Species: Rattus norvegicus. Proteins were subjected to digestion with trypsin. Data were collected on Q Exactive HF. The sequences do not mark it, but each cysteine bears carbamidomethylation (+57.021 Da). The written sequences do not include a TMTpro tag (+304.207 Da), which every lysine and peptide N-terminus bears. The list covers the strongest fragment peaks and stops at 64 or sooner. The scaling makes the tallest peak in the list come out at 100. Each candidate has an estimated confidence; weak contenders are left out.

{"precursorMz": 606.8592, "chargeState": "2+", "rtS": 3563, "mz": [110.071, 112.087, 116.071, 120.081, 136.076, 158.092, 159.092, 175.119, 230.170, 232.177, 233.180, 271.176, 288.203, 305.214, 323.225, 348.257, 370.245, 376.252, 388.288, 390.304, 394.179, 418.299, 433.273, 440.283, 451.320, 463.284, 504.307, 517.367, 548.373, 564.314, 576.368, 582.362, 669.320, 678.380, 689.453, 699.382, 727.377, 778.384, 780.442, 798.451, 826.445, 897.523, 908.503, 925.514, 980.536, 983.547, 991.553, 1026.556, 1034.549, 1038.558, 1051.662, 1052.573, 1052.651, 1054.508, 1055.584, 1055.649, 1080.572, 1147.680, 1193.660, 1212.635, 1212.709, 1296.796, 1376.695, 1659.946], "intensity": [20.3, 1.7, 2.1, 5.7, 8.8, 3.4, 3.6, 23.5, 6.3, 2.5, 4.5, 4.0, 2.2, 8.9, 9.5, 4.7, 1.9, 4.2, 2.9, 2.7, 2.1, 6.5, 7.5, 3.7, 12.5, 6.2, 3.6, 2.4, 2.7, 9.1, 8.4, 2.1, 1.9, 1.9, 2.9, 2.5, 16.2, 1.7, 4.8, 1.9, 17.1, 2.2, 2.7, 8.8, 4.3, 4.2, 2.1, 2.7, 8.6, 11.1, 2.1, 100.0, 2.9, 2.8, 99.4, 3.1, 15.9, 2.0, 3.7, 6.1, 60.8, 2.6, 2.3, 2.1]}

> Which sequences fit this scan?
QMYVVLR
Match confidence: almost certain

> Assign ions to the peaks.
y1 (175.119), y2 (288.203), y6 (780.442), b1 (433.273), b2 (564.314), b3 (727.377), b4 (826.445), b5 (925.514), y1-NH3 (158.092), y2-NH3 (271.176), y3-NH3 (370.245), a3 (699.382), a4 (798.451), a5 (897.523), parent (1212.709), imm(R-NH3) (112.087), imm(Y) (136.076), intact tag (305.214)